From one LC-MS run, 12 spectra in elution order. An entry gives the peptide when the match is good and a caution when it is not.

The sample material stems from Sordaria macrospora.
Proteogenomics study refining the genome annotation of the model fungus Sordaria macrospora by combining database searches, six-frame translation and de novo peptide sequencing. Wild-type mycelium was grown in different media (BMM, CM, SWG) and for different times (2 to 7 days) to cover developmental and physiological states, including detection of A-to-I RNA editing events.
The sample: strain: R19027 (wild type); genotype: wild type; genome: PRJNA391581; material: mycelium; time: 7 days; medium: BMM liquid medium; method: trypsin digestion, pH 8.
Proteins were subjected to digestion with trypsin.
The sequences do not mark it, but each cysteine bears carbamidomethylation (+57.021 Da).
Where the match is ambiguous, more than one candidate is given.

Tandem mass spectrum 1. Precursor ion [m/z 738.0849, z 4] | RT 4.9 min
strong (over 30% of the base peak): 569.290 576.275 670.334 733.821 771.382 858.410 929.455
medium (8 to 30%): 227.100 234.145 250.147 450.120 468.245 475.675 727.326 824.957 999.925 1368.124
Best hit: unassigned

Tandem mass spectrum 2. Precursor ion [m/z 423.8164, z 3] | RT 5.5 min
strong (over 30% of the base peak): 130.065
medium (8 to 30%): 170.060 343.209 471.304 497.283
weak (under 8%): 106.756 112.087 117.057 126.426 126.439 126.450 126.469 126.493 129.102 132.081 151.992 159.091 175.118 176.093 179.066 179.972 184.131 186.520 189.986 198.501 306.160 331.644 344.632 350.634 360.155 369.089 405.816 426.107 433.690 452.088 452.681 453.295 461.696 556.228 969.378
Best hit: no peptide assigned

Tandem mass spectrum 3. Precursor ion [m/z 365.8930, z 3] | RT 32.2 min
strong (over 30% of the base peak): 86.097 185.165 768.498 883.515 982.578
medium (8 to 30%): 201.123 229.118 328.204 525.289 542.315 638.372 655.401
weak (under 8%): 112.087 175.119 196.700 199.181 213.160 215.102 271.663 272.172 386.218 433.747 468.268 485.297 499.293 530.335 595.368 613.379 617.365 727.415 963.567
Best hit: none found

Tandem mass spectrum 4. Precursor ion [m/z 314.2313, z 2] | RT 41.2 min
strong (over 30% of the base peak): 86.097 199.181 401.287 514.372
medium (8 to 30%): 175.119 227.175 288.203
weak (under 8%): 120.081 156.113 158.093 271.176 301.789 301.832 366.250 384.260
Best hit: no peptide assigned

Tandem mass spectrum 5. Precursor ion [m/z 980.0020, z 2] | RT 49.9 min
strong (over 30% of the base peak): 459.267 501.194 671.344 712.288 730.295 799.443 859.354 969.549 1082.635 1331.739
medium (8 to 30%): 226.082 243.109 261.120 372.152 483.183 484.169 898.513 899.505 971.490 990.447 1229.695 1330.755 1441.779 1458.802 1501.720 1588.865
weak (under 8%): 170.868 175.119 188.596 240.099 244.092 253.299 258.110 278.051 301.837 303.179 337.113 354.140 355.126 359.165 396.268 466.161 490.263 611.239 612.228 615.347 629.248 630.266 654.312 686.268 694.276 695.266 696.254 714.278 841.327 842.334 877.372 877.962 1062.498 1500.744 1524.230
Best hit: unidentified

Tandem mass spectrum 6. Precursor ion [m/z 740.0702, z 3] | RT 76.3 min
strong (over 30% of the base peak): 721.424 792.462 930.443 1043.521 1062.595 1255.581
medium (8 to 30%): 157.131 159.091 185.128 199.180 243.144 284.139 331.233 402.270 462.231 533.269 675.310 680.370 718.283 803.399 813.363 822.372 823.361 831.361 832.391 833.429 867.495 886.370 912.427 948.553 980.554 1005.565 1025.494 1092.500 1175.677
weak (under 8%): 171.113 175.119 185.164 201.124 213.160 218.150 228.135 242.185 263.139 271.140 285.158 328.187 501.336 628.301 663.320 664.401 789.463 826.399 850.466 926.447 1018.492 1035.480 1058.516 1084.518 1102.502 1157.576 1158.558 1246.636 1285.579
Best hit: no peptide assigned

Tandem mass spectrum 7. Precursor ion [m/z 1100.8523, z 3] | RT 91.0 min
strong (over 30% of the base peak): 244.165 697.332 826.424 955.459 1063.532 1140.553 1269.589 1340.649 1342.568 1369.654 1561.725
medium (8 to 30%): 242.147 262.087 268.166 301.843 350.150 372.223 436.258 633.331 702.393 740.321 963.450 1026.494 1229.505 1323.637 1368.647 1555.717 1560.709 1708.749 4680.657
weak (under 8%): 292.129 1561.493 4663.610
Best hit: no confident match

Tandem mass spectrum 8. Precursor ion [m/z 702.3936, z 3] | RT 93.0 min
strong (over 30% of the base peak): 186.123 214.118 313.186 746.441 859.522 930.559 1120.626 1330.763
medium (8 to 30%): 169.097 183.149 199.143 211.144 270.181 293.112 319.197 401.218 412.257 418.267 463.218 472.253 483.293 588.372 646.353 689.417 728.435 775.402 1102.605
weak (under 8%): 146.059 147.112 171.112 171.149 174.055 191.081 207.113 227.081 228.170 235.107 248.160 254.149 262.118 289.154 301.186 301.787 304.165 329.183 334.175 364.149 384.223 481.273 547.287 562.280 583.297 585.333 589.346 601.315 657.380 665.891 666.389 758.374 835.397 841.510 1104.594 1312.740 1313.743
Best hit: no reliable match

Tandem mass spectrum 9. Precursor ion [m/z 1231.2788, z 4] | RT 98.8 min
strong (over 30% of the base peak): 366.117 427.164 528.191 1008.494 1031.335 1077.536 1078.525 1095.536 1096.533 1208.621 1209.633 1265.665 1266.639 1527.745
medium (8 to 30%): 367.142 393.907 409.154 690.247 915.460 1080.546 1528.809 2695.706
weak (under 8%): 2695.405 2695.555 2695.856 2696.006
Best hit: not identified

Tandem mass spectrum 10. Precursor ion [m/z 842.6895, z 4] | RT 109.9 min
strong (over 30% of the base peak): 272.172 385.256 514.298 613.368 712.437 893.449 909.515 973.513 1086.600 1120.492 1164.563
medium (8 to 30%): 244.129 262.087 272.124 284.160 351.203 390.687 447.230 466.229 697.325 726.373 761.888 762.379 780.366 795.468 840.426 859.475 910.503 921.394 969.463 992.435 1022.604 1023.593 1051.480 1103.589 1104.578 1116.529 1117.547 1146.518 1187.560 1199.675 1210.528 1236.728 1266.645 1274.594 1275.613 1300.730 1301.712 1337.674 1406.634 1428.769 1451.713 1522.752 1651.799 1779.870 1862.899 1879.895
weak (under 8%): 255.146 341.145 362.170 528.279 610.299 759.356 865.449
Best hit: EADLPPPRPIGESYQPIFAIKPDGYKSEPR, probability 0.35; anything else, probability 0.65
Annotation: 255.146 is y2-NH3+ | 272.172 is y2+ | 761.888 is b14++ | 762.379 is y6-NH3+ | 859.475 is y15++ | 973.513 is b9+ | 1086.600 is b10+ | 1266.645 is b23++ | 1522.752 is b14+

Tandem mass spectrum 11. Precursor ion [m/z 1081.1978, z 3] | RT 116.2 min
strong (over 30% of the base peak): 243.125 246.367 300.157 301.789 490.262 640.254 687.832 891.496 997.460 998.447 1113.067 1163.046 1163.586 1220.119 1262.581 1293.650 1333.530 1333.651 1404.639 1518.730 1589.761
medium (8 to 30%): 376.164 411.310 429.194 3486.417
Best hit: LEGENNFITEVFFLALAAHQYGSEATQNK, probability 0.60; anything else, probability 0.40
Annotation: 300.157 is b3+ | 376.164 is internal NNF | 429.194 is b4+ | 490.262 is y4+ | 640.254 is b6-NH3+ | 997.460 is y9+ | 1262.581 is y11+ | 1404.639 is y13+

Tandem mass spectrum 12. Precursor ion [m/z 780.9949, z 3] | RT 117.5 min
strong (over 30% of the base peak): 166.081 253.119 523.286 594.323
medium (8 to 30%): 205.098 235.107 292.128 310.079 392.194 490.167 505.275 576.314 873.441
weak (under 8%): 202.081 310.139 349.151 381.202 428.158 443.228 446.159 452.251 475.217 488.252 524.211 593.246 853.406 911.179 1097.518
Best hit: unidentified